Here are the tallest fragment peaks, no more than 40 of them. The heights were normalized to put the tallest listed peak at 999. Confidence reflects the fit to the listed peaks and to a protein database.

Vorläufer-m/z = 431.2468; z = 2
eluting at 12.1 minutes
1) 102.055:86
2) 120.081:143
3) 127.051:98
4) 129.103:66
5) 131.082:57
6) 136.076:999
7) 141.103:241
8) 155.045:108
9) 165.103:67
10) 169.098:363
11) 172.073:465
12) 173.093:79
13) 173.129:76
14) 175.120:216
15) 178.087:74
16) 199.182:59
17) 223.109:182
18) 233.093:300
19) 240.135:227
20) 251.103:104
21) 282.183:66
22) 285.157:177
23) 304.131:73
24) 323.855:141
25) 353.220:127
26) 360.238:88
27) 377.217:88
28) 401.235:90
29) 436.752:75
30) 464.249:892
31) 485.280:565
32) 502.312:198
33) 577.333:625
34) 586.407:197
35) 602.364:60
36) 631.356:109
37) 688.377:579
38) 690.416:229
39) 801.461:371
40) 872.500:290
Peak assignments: {"175.120": "y1", "377.217": "y3", "464.249": "y4", "577.333": "y5", "690.416": "y6", "172.073": "b2", "285.157": "b3", "155.045": "b2-NH3"}
Peptide: GNLLSTTR
Confidence: confident
Precursor mass error: +8.7 ppm | Explained intensity: 31% | Bonds covered: 5 of 7 | Protein's organism: Acididesulfobacillus acetoxydans
Probably co-isolated: YSAPALGEAAGKR (3+, m/z 430.90): b2 251.103, y3 360.238, y5 502.312, y6 631.356, y7 688.377, y8 801.461, y9 872.500

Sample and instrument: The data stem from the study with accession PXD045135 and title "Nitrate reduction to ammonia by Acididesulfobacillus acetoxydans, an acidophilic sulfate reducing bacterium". The origin of the sample is Acididesulfobacillus acetoxydans. Conditions of this sample: strain: DSM 29876; material: cells; medium: anoxic basal medium with glycerol and yeast extract; time: mid-exponential phase; treatment: nitrate as electron acceptor (20 mM nitrate). Proteins were subjected to digestion with trypsin. Fragment spectra were generated by HCD and measured on Orbitrap Exploris 480.